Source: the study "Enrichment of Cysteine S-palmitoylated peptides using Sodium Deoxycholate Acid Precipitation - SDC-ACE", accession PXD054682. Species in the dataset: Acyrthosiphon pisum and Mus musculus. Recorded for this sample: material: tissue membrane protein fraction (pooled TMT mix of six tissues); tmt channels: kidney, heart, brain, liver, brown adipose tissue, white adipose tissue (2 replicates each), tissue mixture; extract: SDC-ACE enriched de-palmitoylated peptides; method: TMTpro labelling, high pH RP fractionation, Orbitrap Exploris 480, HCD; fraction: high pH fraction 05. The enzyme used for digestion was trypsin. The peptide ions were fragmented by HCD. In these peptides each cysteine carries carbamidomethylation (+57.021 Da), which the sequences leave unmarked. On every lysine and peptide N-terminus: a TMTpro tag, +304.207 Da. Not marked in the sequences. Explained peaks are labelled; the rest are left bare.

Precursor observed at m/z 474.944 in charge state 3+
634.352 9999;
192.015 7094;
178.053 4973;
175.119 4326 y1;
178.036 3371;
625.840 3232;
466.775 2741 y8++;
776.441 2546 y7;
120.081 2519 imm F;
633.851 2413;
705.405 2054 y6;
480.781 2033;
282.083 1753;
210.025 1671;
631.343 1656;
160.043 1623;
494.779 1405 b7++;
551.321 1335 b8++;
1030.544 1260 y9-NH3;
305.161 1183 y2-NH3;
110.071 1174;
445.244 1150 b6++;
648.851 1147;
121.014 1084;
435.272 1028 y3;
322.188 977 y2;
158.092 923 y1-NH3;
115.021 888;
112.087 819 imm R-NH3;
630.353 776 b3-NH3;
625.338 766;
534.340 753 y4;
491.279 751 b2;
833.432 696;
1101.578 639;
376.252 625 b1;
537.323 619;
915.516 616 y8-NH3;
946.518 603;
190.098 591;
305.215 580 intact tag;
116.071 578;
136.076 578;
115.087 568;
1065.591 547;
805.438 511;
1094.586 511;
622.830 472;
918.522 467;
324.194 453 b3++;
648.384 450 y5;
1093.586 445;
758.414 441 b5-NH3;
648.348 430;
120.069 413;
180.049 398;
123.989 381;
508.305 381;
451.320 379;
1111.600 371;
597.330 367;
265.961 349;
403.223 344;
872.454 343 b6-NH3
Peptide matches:
1) ADRAGNVIFR [firm, 99%]
Modified residues: only the fixed ones | Chemical formula: C56[13C]7H104N18[15N]2O17 | Calculated mass: 1421.8064 Da | Matched intensity: 35% | Backbone bonds with an ion: 9 of 9 | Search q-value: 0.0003 | Protein: Succinyl-CoA:3-ketoacid coenzyme A transferase 1, mitochondrial (Oxct1, Q9D0K2) | Protein positions: 215-224 | Species: Mus musculus | Observed mass: 1421.810 Da